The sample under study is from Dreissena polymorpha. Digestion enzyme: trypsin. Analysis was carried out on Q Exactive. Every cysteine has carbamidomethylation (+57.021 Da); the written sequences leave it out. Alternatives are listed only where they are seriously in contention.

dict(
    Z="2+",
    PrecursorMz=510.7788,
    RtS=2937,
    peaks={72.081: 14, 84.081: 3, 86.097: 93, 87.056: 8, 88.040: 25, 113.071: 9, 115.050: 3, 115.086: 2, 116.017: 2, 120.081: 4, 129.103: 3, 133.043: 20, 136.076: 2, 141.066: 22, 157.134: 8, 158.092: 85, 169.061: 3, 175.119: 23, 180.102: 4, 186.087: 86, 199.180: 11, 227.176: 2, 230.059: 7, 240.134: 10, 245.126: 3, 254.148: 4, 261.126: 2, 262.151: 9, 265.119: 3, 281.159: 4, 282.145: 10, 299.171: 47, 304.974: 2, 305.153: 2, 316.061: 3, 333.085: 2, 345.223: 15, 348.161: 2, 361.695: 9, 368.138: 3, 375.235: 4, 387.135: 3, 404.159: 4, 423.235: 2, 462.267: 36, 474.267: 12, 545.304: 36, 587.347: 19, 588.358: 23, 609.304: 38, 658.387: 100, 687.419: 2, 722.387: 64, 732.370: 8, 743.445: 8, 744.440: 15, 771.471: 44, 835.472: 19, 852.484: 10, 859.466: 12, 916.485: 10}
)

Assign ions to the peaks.
175.119 y1+ +R, 262.151 y2+ +S, 375.235 y3+ +L, 462.267 y4+ +S, 609.304 y5+ +M[Oxidation], 305.153 y5++, 722.387 y6+ +L, 361.695 y6++, 835.472 y7+ +I, 186.087 b2+ +NA, 299.171 b3+ +I, 245.126 y2-NH3+, 545.304 y5-CH4SO+, 658.387 y6-CH4SO+, 771.471 y7-CH4SO+, 169.061 b2-NH3+, 281.159 b3-H2O+, 282.145 b3-NH3+, 87.056 a1+, 158.092 a2+, 199.180 internal-IL-CO, 227.176 internal-IL, 261.126 internal-LM[Oxidation], 348.161 internal-LM[Oxidation]S, 86.097 L/I immonium

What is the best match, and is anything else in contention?
NAILM[Oxidation]SLSR
Reliability: 99%
Other possibilities: none

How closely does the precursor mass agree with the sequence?
The m/z should be 510.7790 in theory, so the error is -0.3 ppm.